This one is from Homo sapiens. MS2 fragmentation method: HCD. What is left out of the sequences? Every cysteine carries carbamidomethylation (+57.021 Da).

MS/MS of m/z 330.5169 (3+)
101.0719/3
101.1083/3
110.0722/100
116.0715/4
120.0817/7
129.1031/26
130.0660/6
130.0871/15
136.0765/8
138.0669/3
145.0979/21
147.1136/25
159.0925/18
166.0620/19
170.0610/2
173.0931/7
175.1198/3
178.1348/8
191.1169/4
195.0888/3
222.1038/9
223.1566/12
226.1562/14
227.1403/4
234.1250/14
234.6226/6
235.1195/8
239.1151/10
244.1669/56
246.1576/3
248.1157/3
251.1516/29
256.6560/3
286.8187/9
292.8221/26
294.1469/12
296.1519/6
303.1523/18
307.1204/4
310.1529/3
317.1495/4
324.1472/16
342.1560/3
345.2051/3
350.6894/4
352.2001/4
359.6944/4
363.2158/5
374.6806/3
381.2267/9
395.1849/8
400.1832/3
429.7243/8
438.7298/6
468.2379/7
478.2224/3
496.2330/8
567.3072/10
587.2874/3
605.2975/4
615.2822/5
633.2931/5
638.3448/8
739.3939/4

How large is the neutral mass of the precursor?
988.529 Da, calculated as (m/z − 1.00728) × 3.

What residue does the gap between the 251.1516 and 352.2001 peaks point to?
For a gap of 101.0485, the match is threonine (T), with residue mass 101.0477.

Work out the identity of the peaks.
101.1083  imm K
110.0722  imm H
129.1031  y1-H2O
130.0871  y1-NH3
145.0979  TA-CO internal
147.1136  y1
159.0925  imm W
173.0931  TA internal
191.1169  y3++
223.1566  a2
226.1562  y2-H2O
227.1403  y2-NH3
235.1195  HP internal
239.1151  HT internal
244.1669  y2
251.1516  b2
292.8221  y7+++
296.1519  WH-CO internal
310.1529  HTA internal
324.1472  WH internal
352.2001  b3
363.2158  y3-H2O
381.2267  y3
395.1849  AWH internal
429.7243  y7-H2O++
438.7298  y7++
496.2330  HTAW internal
567.3072  y4
638.3448  y5
739.3939  y6

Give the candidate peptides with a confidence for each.
LHTAWHPK (very strong, 99%)